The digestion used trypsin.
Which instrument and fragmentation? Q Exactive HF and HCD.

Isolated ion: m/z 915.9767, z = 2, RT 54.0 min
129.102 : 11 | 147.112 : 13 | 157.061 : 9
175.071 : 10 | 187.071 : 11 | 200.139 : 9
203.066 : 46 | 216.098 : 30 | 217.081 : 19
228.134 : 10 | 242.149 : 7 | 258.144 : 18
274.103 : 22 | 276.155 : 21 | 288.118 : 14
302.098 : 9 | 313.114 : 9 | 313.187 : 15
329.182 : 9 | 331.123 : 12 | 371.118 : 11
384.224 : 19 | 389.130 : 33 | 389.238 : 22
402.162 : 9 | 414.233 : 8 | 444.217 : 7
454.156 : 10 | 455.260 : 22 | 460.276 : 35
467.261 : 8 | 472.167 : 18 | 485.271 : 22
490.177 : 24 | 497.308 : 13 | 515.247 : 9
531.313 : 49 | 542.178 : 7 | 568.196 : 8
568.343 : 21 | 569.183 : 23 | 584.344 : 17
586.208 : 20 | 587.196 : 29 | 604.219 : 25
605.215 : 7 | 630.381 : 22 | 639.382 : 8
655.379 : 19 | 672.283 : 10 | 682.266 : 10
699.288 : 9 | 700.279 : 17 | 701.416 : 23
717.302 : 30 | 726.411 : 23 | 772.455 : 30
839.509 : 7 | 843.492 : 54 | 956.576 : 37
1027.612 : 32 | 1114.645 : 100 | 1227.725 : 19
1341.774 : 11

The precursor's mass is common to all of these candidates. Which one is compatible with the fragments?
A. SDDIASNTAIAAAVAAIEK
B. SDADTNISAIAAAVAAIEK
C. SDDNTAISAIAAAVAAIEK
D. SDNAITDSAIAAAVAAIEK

SDADTNISAIAAAVAAIEK, option B. A count of matched b and y ions gives 12 for A, 20 for B, 16 for C and 14 for D.

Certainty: very strong, 99%
Matched peaks: 129.10 (y1-H2O), 147.11 (y1), 175.07 (a2), 187.07 (internal DA), 200.14 (internal NI-CO), 203.07 (b2), 216.10 (internal TN), 217.08 (internal DT), 228.13 (internal NI), 242.15 (internal AAV), 258.14 (y2-H2O), 274.10 (b3), 276.16 (y2), 288.12 (internal ADT), 302.10 (internal DAD), 313.11 (internal DTN-H2O), 313.19 (internal AAAV), 329.18 (internal TNI), 331.12 (internal DTN), 371.12 (b4-H2O), 389.13 (b4), 389.24 (y3), 402.16 (internal ADTN), 460.28 (y4), 472.17 (b5-H2O), 490.18 (b5), 531.31 (y5), 586.21 (b6-H2O), 587.20 (b6-NH3), 604.22 (b6), 630.38 (y6), 699.29 (b7-H2O), 700.28 (b7-NH3), 701.42 (y7), 717.30 (b7), 772.46 (y8), 843.49 (y9), 956.58 (y10), 1027.61 (y11), 1114.65 (y12), 1227.73 (y13), 1341.77 (y14)